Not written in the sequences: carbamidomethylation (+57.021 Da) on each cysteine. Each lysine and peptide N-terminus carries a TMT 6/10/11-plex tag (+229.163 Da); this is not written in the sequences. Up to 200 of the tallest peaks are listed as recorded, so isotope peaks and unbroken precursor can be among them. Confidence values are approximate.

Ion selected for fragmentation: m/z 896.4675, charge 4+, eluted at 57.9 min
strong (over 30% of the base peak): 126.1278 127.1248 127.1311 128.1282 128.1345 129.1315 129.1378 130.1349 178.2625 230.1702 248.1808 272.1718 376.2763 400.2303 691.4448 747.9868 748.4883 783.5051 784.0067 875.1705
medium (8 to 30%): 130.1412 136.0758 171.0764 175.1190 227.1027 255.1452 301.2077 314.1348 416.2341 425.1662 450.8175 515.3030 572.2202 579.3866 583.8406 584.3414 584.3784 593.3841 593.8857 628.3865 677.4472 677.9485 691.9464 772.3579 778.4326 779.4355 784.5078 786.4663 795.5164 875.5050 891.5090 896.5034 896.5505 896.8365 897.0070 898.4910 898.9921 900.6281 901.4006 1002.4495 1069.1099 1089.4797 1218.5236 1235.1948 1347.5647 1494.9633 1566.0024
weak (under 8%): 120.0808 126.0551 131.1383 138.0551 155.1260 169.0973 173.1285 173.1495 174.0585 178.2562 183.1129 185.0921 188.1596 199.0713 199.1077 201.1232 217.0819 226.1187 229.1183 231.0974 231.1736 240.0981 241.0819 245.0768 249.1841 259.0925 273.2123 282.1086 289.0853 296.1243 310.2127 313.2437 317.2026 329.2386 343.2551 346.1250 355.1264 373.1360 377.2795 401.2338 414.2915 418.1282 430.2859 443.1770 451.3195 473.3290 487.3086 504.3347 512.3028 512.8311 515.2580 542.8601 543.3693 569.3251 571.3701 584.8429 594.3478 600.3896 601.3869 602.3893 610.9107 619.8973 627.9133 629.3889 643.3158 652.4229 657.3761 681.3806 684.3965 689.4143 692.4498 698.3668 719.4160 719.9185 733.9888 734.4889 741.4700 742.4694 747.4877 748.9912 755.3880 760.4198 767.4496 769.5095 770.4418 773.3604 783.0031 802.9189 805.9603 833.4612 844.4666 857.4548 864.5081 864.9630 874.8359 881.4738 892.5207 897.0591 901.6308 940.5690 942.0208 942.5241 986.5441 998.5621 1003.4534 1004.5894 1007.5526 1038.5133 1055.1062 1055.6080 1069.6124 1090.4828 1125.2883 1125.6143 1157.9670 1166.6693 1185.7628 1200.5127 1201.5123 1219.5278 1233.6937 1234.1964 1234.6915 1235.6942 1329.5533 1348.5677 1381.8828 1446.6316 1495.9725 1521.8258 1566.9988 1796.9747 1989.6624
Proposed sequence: SILKPSTPVLAPESEEVEESTEEQDGAPR - 99%
Elemental formula: C148[13C]8H254N36[15N]2O57
Explained intensity: 60%
Bonds covered: 22 of 28
Neutral mass: 3581.841 Da
Peak annotations:
126.13  reporter
127.12  reporter
127.13  reporter
128.13  reporter
128.13  reporter
129.13  reporter
129.14  reporter
130.13  reporter
130.14  reporter
131.14  reporter
169.10  int AP
175.12  y1
185.09  int PS
199.07  int ES-H2O
199.11  int TP
201.12  int EV-CO
217.08  int ES
226.12  int GAP
227.10  int PE
229.12  int EV
230.17  intact tag
231.10  int TE
231.17  intact tag isotope
241.08  int EE-H2O
255.15  y2-NH3
259.09  int EE
272.17  y2
296.12  int PES-H2O
310.21  int PVL
314.13  int PES
317.20  b1
346.13  int ESE
355.13  int EQD-H2O
373.14  int EQD
400.23  y4
401.23  y4 isotope
430.29  b2
443.18  int PESE
450.82  b4 2+
451.32  b4 2+ isotope
515.26  y5
542.86  b6 2+
543.37  b3
572.22  int PESEE
584.38  b7-H2O 2+
593.38  b7 2+
593.89  b7 2+ isotope
643.32  y6
691.44  b9 2+
691.95  b9 2+ isotope
692.45  b9 2+ 2nd isotope
747.99  b10 2+
748.49  b10 2+ isotope
748.99  b10 2+ 2nd isotope
772.36  y7
773.36  y7 isotope
783.51  b11 2+
784.01  b11 2+ isotope
784.51  b11 2+ 2nd isotope
900.63  b4
901.40  y8
901.63  b4 isotope
1002.45  y9
1003.45  y9 isotope
1004.59  b15 2+
1069.11  b16 2+
1069.61  b16 2+ isotope
1089.48  y10
1090.48  y10 isotope
1185.76  b7
1200.51  y11-H2O
1201.51  y11-H2O isotope
1218.52  y11
1219.53  y11 isotope
1329.55  y12-H2O
1347.56  y12
1348.57  y12 isotope
1381.88  b9
1446.63  y13
1494.96  b10
1495.97  b10 isotope
1566.00  b11
1567.00  b11 isotope

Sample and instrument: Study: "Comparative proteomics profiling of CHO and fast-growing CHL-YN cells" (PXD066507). Sample organism: Cricetulus griseus. Digestion was done with trypsin. MS/MS on Orbitrap Fusion Lumos, fragmentation by HCD.